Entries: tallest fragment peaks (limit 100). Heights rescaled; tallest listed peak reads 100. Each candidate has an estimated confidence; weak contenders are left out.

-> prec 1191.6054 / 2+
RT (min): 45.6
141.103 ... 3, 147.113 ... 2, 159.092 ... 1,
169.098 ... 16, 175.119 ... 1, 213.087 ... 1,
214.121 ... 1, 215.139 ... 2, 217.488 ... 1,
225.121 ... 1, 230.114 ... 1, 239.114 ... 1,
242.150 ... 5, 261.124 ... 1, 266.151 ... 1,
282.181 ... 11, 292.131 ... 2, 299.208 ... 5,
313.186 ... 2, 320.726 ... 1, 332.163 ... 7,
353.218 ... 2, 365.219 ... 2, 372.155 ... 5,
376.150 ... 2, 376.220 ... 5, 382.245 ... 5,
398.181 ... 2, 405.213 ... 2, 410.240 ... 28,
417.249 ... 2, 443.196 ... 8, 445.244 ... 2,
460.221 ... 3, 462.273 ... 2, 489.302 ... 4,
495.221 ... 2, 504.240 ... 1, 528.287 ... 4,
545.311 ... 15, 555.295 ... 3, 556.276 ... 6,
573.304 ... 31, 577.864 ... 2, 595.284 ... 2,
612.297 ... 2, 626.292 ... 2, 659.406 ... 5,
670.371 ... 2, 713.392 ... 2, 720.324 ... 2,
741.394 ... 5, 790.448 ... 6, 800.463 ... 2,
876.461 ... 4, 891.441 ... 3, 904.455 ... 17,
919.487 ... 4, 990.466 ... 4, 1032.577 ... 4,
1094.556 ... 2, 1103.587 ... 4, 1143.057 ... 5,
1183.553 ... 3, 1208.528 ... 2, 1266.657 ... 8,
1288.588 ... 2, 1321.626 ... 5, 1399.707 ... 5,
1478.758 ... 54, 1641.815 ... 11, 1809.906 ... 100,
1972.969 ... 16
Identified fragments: 147.113: y(1) +K | 376.220: y(3) +TQ | 489.302: y(4) +I | 659.406: y(6) +GL | 790.448: y(7) +M | 919.487: y(8) +E | 1032.577: y(9) +L | 1478.758: y(13) | 1641.815: y(14) +Y | 1809.906: y(16) +PA | 1972.969: y(17) +Y | 169.098: b(2) +PA | 282.181: b(3) +L | 410.240: b(4) +Q | 573.304: b(5) +Y | 741.394: b(7) +PA | 904.455: b(8) +Y | 555.295: b(5)-H2O | 556.276: b(5)-NH3 | 141.103: a(2) | 382.245: a(4) | 545.311: a(5) | 876.461: a(8) | 213.087: int. PD | 215.139: int. IT | 230.114: int. TQ | 242.150: int. LQ | 261.124: int. YP | 292.131: int. QY | 313.186: int. ALQ | 332.163: int. YPA | 376.150: int. YPD | 405.213: int. LQY | 460.221: int. QYPA | 495.221: int. YPAY
Ranked matches:
1) PALQYPAYPDYALEMGLITQK - 0.99
PTMs: none
Chemical formula: C111H168N24O32S
Theoretical neutral mass: 2381.1977 Da
Precursor mass error: -0.6 ppm
Measured neutral mass: 2381.196 Da
Cleavage: one end was not made by the enzyme

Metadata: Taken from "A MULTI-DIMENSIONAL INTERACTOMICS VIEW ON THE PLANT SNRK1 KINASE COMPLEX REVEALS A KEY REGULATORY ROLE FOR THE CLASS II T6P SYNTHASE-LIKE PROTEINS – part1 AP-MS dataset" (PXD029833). Derived from Arabidopsis thaliana. The peptides come from proteins digested with trypsin.